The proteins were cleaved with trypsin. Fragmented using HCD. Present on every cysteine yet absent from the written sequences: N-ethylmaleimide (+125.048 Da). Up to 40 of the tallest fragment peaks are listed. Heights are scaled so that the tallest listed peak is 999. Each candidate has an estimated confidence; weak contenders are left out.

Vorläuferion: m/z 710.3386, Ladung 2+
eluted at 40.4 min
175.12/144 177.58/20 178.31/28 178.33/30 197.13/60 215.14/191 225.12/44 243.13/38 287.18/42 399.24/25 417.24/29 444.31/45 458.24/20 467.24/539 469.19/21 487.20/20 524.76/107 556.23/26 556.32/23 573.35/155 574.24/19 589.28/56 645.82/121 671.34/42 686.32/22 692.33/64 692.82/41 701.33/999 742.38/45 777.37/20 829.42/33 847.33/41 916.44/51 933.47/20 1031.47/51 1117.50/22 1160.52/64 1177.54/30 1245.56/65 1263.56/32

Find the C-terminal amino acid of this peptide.
Residue: arginine (R).

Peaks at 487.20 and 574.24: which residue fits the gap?
Between the peaks lies a gap of 87.04, matching serine (S), for which the residue mass is 87.03.

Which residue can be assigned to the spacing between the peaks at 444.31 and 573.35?
It works out to 129.04, which fits glutamate (E) (residue mass 129.04).

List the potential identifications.
EIEDSSADELRR
How sure: 99%

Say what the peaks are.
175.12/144[y1] 177.58/20[?] 178.31/28[?] 178.33/30[?] 197.13/60[?] 215.14/191[a2] 225.12/44[b2-H2O] 243.13/38[b2] 287.18/42[?] 399.24/25[ELR internal] 417.24/29[?] 444.31/45[y3] 458.24/20[y8-H2O(2+)] 467.24/539[y8(2+)] 469.19/21[b4-H2O] 487.20/20[b4] 524.76/107[y9(2+)] 556.23/26[b5-H2O] 556.32/23[y4-NH3] 573.35/155[y4] 574.24/19[b5] 589.28/56[y10(2+)] 645.82/121[y11(2+)] 671.34/42[y5-NH3] 686.32/22[?] 692.33/64[?] 692.82/41[?] 701.33/999[parent-H2O(2+)] 742.38/45[y6-NH3] 777.37/20[?] 829.42/33[y7-NH3] 847.33/41[b8] 916.44/51[y8-NH3] 933.47/20[y8] 1031.47/51[y9-NH3] 1117.50/22[?] 1160.52/64[y10-NH3] 1177.54/30[y10] 1245.56/65[b11] 1263.56/32[?]

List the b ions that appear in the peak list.
b2, b4, b5, b8 and b11.